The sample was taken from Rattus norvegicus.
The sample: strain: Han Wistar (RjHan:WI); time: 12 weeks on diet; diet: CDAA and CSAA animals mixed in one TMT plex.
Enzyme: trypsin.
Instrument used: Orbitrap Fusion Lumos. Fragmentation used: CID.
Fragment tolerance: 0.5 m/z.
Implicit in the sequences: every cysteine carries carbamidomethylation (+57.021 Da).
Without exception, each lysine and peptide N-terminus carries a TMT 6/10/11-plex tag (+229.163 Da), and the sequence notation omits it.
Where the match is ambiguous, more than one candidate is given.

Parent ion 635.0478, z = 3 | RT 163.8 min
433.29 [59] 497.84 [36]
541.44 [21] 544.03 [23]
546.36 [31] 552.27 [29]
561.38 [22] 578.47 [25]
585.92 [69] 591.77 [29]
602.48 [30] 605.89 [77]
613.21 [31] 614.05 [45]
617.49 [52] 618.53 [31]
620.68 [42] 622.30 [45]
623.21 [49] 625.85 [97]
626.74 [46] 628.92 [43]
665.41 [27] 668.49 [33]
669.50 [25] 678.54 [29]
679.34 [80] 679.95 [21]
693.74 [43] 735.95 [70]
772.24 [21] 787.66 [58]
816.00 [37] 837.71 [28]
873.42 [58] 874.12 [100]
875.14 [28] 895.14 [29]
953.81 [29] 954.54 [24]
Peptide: MKLYSEFLGK (70%); else MKIYSEFLGK (30%)
I/L variants: identical fragment masses.
Measured neutral mass: 1902.122 Da
Annotated peaks for the first candidate: 679.34 [b7 2+], 605.89 [b6 2+], 735.95 [b8 2+], 433.29 [y2], 497.84 [b4 2+], 546.36 [y3], 772.24 [y9 2+], 541.44 [b5 2+]